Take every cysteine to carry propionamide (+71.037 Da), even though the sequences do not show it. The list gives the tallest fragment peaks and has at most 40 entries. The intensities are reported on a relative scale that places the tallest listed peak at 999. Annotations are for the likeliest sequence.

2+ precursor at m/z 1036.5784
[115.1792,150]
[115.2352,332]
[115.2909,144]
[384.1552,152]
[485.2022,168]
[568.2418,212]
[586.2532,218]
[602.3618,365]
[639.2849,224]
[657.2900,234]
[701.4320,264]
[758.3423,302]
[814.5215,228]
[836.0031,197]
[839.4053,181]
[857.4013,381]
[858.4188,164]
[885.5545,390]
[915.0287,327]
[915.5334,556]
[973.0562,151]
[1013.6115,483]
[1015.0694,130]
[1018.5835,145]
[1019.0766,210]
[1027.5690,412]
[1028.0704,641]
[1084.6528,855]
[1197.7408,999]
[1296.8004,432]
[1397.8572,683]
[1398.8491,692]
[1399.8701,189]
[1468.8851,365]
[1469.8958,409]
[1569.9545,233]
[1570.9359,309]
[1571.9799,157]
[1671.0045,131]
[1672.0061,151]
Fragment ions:
| m/z | ion |
|---|---|
| 602.3618 | y5 |
| 701.4320 | y6 |
| 814.5215 | y7 |
| 885.5545 | y8 |
| 1013.6115 | y9 |
| 1084.6528 | y10 |
| 1197.7408 | y11 |
| 1296.8004 | y12 |
| 1397.8572 | y13 |
| 1468.8851 | y14 |
| 1569.9545 | y15 |
| 1671.0045 | y16 |
| 836.0031 | y16^2+ |
| 915.0287 | y18^2+ |
| 384.1552 | b5-H2O |
| 485.2022 | b6-H2O |
| 586.2532 | b7-H2O |
| 657.2900 | b8-H2O |
| 758.3423 | b9-H2O |
| 857.4013 | b10-H2O |
| 1027.5690 | prec-H2O^2+ |
| 1028.0704 | prec-NH3^2+ |
| 915.5334 | y18^2+ iso1 |
| 1398.8491 | y13 iso1 |
| 1469.8958 | y14 iso1 |
| 1672.0061 | y16 iso1 |
Possible identities:
* AGDGTTTATVLAQAIVREGLK: 99%
Chemical formula: C88H154N26O31
Monoisotopic mass: 2071.1273 Da
Error: +7.2 ppm
Intensity explained: 79%
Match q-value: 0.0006
Observed mass: 2071.142 Da
Cleavage: one end was not made by the enzyme
Residues whose order the peaks leave open: A1-D3, G4-T5, R17-K21

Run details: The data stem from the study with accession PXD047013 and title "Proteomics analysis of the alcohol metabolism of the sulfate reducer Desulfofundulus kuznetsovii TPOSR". organism=Desulfofundulus sp. TPOSR. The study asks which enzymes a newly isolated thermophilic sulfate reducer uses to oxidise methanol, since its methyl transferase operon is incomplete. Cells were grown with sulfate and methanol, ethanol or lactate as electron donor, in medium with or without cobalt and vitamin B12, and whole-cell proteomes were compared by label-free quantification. Recorded for this sample: strain: TPOSR (DSM 110707); genome: GCF_011393055.1; material: cells; treatment: lactate (20 mM) as electron donor; time: mid-exponential phase. The proteins were cleaved with trypsin. MS/MS on Orbitrap Exploris 480, fragmentation by HCD.